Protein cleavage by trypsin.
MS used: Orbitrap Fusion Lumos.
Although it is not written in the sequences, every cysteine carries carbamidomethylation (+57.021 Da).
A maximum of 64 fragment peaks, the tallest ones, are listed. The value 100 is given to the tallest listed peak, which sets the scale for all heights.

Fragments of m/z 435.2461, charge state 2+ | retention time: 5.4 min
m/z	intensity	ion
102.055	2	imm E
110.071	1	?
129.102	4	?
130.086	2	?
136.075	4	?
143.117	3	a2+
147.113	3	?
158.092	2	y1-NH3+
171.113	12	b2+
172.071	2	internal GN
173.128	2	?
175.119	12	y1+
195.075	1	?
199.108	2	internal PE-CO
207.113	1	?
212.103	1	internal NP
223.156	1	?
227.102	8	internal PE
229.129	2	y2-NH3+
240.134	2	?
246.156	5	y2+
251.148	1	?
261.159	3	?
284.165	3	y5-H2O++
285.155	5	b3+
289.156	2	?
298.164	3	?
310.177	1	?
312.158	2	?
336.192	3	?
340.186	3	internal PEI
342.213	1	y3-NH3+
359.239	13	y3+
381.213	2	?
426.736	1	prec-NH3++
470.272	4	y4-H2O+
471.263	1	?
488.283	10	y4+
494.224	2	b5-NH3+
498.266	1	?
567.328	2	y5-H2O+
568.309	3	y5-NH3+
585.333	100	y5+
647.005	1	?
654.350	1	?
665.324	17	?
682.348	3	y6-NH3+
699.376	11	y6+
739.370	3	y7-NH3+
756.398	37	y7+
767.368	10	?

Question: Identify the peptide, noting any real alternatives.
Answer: LGNPEIAR
Estimated confidence: 99%

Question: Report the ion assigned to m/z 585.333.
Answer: That peak, m/z 585.333, is y5+: the last 5 residues (PEIAR), charge 1+.

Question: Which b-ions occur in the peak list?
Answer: b2 and b3.

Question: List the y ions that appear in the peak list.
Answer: y1, y2, y3, y4, y5, y6 and y7.

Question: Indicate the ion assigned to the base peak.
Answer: The signal at m/z 585.333 is annotated y5+: the last 5 residues (PEIAR), charge 1+.